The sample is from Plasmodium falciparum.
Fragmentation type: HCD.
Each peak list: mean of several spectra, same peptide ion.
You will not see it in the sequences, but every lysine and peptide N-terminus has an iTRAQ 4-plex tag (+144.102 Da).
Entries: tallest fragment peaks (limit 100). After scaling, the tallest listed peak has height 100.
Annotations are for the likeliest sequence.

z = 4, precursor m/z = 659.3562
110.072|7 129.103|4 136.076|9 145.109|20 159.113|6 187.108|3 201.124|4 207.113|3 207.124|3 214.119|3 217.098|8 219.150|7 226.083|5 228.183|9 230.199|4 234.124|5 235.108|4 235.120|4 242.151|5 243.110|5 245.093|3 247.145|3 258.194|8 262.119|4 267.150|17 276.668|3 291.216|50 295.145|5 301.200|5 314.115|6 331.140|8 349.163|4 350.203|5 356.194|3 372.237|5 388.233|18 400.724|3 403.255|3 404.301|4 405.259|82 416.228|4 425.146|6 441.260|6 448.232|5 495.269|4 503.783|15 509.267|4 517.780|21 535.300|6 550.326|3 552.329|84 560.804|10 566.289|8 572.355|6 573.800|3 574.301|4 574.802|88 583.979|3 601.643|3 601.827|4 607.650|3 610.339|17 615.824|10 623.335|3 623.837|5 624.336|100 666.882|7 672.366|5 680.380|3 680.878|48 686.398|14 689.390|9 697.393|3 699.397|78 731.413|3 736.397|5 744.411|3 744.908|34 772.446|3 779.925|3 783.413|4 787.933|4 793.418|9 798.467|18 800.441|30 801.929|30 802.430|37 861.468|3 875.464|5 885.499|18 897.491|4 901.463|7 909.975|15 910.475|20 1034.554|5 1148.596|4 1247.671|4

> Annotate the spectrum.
{"110.072": "immonium H", "145.109": "intact tag", "159.113": "int SV-CO", "187.108": "int SV", "201.124": "int SL", "207.113": "int FS-CO", "207.124": "int PH-CO", "214.119": "int NV", "217.098": "int FS-H2O", "219.150": "int VF-CO", "230.199": "a1+", "234.124": "int NF-CO", "235.108": "int FS", "235.120": "int PH", "242.151": "int LQ", "243.110": "int QN", "247.145": "int VF", "258.194": "b1+", "262.119": "int NF", "267.150": "int FF-CO", "276.668": "y3++", "291.216": "y1+", "295.145": "int FF", "349.163": "int NPH", "350.203": "y4++", "356.194": "int LQN", "372.237": "b2+", "388.233": "y2-NH3+", "405.259": "y2+", "441.260": "b3-H2O+", "448.232": "int PHNV", "509.267": "b8-NH3++", "517.780": "b8++", "535.300": "y3-NH3+", "552.329": "y3+", "566.289": "b9-NH3++", "572.355": "b4+", "574.802": "b9++", "615.824": "b10-NH3++", "624.336": "b10++", "672.366": "b11-NH3++", "680.878": "b11++", "686.398": "b5+", "699.397": "y4+", "736.397": "b12-NH3++", "744.908": "b12++", "772.446": "a6+", "783.413": "b6-NH3+", "793.418": "b13-NH3++", "798.467": "y5+", "800.441": "b6+", "801.929": "b13++", "802.430": "b13++ M+1", "875.464": "b14++", "885.499": "y6+", "897.491": "b7+", "909.975": "b15-H2O++", "910.475": "b15-NH3++", "1034.554": "b8+", "1148.596": "b9+", "1247.671": "b10+"}

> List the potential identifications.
{"LNSLNNPHNVLQNFSVFFNK": "almost certain"}

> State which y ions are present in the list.
y1, y2, y3, y4, y5 and y6.